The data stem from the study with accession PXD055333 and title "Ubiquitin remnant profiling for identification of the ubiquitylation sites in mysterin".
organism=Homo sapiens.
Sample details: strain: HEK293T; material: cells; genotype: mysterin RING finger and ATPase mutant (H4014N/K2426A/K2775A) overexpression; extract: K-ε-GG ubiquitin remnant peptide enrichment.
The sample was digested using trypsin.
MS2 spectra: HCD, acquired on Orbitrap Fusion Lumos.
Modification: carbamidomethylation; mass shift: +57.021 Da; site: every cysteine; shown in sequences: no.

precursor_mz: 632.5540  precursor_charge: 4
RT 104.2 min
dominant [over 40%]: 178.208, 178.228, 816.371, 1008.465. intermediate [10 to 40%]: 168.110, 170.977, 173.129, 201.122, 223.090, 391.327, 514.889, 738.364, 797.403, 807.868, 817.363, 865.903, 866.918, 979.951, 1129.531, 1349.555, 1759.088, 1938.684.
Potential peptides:
  VTDPVGDIVSFMHSFEEK[+114.0429]YGR (fairly confident, 90%)
PTMs: a diglycine remnant of ubiquitin on K18; Elemental formula: C112H167N29O36S; Precursor mass error: +0.8 ppm; Matched intensity: 45%; Bonds covered: 6 of 20; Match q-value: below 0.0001; From protein: FAS-associated factor 2 (FAF2, Q96CS3); Measured neutral mass: 2526.187 Da; Residues the ladder does not order: V1-T2, D3-V5, D7-I8, S10-H13, S14-R21
Ions assigned: {"1129.531": "y8", "816.371": "y12++", "865.903": "y13++", "979.951": "y15++", "1008.465": "y16++", "201.122": "b2", "797.403": "b8", "807.868": "y12-NH3++", "173.129": "a2"}